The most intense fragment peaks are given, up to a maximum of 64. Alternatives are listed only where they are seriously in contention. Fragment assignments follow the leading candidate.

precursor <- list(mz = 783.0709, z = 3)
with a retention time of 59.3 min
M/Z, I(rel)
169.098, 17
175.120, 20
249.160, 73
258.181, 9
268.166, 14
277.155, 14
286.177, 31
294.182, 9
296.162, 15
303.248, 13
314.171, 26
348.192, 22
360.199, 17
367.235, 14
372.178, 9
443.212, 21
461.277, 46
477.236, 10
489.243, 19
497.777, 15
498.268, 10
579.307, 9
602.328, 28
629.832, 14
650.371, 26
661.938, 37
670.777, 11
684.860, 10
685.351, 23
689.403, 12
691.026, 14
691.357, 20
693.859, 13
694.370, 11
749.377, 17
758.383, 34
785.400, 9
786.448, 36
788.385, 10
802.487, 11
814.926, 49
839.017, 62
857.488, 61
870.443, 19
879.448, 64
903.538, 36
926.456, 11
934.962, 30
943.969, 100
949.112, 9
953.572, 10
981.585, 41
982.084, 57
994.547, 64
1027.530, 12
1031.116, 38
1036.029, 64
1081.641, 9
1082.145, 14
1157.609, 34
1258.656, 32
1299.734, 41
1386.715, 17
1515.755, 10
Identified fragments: y15++ = 943.969; a2 = 249.160; y14++ = 879.448; y16++ = 1036.029; y8 = 994.547; y7 = 857.488; y13++ = 814.926; b3 = 461.277; y6 = 786.448; y12++ = 758.383; y9 = 1157.609; y10 = 1258.656; int K(prop)E-CO = 286.177; y15-H2O++ = 934.962; y5 = 602.328; int K(prop)E = 314.171; y11-NH3++ = 685.351; int YK(prop) = 348.192; int K(prop)EE = 443.212; y1 = 175.120; y16+++ isotope = 691.357; y14-H2O++ = 870.443; y4 = 489.243; y12-H2O++ = 749.377; y11 = 1386.715; y3 = 360.199; int K(prop)E-H2O = 296.162; y8++ = 497.777; b2 = 277.155; y10++ = 629.832; y16+++ = 691.026; y11++ = 693.859; y11-H2O++ = 684.860; int YK(prop)E = 477.236; y12 = 1515.755; y9++ = 579.307; int EEL = 372.178
Candidates:
#1 LYK(prop)EELEQTYHAK(prop)LENAR, 90%
PTMs: propionylation on K3 and propionylation on K13
Elemental formula: C105H163N27O34
Calculated monoisotopic mass: 2346.1856 Da
Explained intensity: 67%
From protein: Lamin-B1 (LMNB1, P20700)
Protein positions: 259-276
Organism: Homo sapiens

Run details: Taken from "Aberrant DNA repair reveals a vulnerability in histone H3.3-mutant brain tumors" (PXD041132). The sample derives from Homo sapiens. Digestion was done with trypsin. Acquisition details: instrument Q Exactive HF, fragmentation HCD.